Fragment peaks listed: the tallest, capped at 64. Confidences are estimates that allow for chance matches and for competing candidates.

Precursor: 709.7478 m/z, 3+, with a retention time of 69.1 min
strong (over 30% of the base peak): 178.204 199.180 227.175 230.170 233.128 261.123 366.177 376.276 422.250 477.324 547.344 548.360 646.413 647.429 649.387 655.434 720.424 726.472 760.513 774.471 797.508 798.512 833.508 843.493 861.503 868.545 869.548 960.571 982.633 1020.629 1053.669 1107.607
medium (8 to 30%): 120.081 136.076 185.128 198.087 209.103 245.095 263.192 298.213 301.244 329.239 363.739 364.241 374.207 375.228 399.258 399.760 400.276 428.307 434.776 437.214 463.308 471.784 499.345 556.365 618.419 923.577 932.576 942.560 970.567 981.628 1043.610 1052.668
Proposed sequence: [TMT6plex]-GIFVQSVM[Oxidation]PYLVATK[TMT6plex]
Estimated confidence: 99%
Modified residues: a TMT 6/10/11-plex tag on the N-terminus, oxidation on M8 and a TMT 6/10/11-plex tag on K15; Molecular formula: C94[13C]8H165N19[15N]2O25S; Precursor error: +0.0 ppm; Share of listed intensity explained: 58%; Bond coverage: 13 of 14; Source protein: Very-long-chain 3-oxoacyl-CoA reductase (Hsd17b12, O70503); Position in protein: 224-238; Residues whose order the peaks leave open: G1-I2
Assignments: {"120.081": "F immonium", "136.076": "Y immonium", "230.170": "intact tag", "233.128": "PY-CO internal", "245.095": "M[Oxidation]P internal", "261.123": "PY internal", "374.207": "PYL internal", "376.276": "y1", "400.276": "b2", "477.324": "y2", "547.344": "b3", "548.360": "y3", "618.419": "a4", "646.413": "b4", "647.429": "y4", "760.513": "y5", "774.471": "b5", "833.508": "a6", "843.493": "b6-H2O", "861.503": "b6", "923.577": "y6", "932.576": "a7", "942.560": "b7-H2O", "960.571": "b7", "1020.629": "y7", "1043.610": "b8-CH4SO", "1107.607": "b8"}

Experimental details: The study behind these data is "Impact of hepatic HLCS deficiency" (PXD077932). Organism: Mus musculus. Experimental condition: run type: fraction series; material: liver; genotype: Hlcs floxed; time: 24 h fasted; tmt mix: eGFP-injected control and iCre-injected Hlcs liver knockout; fraction: 24. Digestion: trypsin. Instrument = Orbitrap Fusion Lumos; fragmentation = HCD.